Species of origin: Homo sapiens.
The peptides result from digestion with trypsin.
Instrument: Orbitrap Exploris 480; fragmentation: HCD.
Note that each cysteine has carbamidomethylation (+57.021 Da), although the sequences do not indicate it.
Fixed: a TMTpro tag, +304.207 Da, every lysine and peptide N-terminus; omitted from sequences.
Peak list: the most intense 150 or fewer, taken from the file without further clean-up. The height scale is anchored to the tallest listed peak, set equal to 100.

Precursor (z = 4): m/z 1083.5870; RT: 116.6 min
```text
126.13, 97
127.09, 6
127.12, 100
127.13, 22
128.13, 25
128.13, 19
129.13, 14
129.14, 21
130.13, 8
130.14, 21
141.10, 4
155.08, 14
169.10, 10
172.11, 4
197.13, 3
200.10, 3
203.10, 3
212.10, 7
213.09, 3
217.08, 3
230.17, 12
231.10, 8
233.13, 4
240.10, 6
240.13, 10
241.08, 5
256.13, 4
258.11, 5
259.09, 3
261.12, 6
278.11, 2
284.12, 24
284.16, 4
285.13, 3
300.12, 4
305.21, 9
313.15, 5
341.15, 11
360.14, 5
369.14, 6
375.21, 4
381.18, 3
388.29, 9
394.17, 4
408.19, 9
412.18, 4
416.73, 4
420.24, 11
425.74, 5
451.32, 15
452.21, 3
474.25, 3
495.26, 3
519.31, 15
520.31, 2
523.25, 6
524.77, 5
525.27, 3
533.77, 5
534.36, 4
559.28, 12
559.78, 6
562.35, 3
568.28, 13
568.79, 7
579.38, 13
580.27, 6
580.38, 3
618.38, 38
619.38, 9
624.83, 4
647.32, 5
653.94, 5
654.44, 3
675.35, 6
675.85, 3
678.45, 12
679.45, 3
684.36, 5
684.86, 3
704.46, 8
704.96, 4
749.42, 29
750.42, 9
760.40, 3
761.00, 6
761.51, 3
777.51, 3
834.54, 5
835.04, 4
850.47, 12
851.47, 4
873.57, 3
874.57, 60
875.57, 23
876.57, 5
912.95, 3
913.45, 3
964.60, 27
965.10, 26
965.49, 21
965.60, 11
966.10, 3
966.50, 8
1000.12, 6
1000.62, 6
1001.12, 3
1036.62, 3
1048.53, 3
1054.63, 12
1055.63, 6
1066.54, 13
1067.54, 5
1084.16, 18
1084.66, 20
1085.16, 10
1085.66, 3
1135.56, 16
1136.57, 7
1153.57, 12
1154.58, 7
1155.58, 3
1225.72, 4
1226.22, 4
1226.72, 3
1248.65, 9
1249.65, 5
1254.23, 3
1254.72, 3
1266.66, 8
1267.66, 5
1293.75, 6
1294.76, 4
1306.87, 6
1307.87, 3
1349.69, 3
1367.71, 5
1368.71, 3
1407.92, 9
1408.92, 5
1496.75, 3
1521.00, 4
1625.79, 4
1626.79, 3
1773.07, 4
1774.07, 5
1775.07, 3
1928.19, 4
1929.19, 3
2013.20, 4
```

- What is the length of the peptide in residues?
  The peptide is 32 residues long.

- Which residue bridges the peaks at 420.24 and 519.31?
  The gap comes to 99.07. The residue that fits is valine (V), residue mass 99.07.

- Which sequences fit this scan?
  DVVMTDTSLTEEQAGPGEPAAPYFITKPVVQK
Probability correct: 0.99
Other contenders: -

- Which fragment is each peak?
  126.13 [tag reporter], 127.09 [int GP-CO], 127.12 [tag reporter], 127.13 [tag reporter], 128.13 [tag reporter], 128.13 [tag reporter], 129.13 [tag reporter], 129.14 [tag reporter], 130.13 [tag reporter], 130.14 [tag reporter], 141.10 [int PA-CO], 155.08 [int GP], 169.10 [int PA], 172.11 [int QA-CO], 197.13 [int PV], 200.10 [int QA], 203.10 [int TE-CO], 212.10 [int GPG], 213.09 [int TE-H2O], 217.08 [int TD], 231.10 [int TE], 233.13 [int PY-CO], 240.10 [int EQ-H2O], 240.13 [int PAA], 241.08 [int EE-H2O], 258.11 [int EQ], 259.09 [int EE], 261.12 [int PY], 284.12 [int PGE], 285.13 [int PGE+i], 305.21 [cleaved tag], 341.15 [int GPGE], 360.14 [int TEE], 381.18 [int PGEP], 408.19 [int PYF], 420.24 [b1], 451.32 [y1], 452.21 [int PGEPA], 519.31 [b2], 520.31 [b2+i], 523.25 [int PGEPAA], 525.27 [int YFIT], 534.36 [int TK], 562.35 [y2-NH3], 579.38 [y2], 580.38 [y2+i], 618.38 [b3], 619.38 [b3+i], 647.32 [int PAAPYF], 653.94 [y6²⁺], 654.44 [y6²⁺+i], 678.45 [y3], 679.45 [y3+i], 704.46 [y7²⁺], 704.96 [y7²⁺+i], 749.42 [b4], 750.42 [b4+i], 761.00 [y8²⁺], 761.51 [y8²⁺+i], 777.51 [y4], 834.54 [y9²⁺], 835.04 [y9²⁺+i], 850.47 [b5], 851.47 [b5+i], 874.57 [y5], 875.57 [y5+i], 876.57 [y5+2i], 964.60 [y11²⁺], 965.10 [y11²⁺+i], 965.49 [b6], 965.60 [y11²⁺+2i], 966.10 [y11²⁺+3i], 966.50 [b6+i], 1000.12 [y12²⁺], 1000.62 [y12²⁺+i], 1001.12 [y12²⁺+2i], 1048.53 [b7-H2O], 1054.63 [int PYFITK], 1055.63 [int PYFITK+i], 1066.54 [b7], 1067.54 [b7+i], 1135.56 [b8-H2O], 1136.57 [b8-H2O+i], 1153.57 [b8], 1154.58 [b8+i], 1155.58 [b8+2i], 1225.72 [y17²⁺], 1226.22 [y17²⁺+i], 1226.72 [y17²⁺+2i], 1248.65 [b9-H2O], 1249.65 [b9-H2O+i], 1254.23 [y18²⁺], 1254.72 [y18²⁺+i], 1266.66 [b9], 1267.66 [b9+i], 1306.87 [y6], 1307.87 [y6+i], 1349.69 [b10-H2O], 1367.71 [b10], 1368.71 [b10+i], 1407.92 [y7], 1408.92 [y7+i], 1496.75 [b11], 1521.00 [y8], 1625.79 [b12], 1626.79 [b12+i], 1928.19 [y11], 1929.19 [y11+i]

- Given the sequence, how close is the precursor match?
  Against the calculated m/z of 1083.5880, the error is -0.9 ppm.

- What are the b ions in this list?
  b1, b2, b3, b4, b5, b6, b7, b8, b9, b10, b11 and b12.